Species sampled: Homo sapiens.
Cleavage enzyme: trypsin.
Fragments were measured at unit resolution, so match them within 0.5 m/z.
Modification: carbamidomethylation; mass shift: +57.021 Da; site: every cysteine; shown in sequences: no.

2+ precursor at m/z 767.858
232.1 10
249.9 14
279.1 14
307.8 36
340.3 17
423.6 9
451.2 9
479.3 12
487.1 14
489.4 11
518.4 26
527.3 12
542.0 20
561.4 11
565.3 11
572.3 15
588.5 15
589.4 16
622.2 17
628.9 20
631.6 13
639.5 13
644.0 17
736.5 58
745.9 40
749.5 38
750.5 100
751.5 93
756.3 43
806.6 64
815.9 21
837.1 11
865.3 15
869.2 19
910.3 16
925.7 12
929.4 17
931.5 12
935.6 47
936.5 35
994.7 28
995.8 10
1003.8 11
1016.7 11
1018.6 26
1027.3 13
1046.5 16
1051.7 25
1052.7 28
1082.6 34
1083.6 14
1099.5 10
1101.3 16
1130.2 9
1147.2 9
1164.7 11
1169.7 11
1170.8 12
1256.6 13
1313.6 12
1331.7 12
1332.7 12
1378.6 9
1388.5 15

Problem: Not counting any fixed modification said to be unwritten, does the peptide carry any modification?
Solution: Yes. Present: oxidation on M8.

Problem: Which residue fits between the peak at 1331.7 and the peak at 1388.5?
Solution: The spacing of 56.8 matches glycine (G), whose residue mass is 57.0.

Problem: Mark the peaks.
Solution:
* 489.4 = y5+
* 588.5 = y6+
* 806.6 = y8+
* 935.6 = y9+
* 1082.6 = y10+
* 542.0 = y10++
* 1169.7 = y11+
* 1256.6 = y12+
* 628.9 = y12++
* 279.1 = b2+
* 1046.5 = b9+
* 1331.7 = b12+
* 1388.5 = b13+
* 929.4 = b8-H2O+
* 1313.6 = b12-H2O+
* 572.3 = a5+
* 936.5 = y9+ iso1
* 1083.6 = y10+ iso1
* 1332.7 = b12+ iso1

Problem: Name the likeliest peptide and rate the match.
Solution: YDSSFEAM[Oxidation]VTALGK
Assignment confidence: 99%
Other candidates: none found

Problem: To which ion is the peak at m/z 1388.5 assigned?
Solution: Peak at m/z 1388.5, assigned b13+: the first 13 residues (YDSSFEAMVTALG), charge 1+.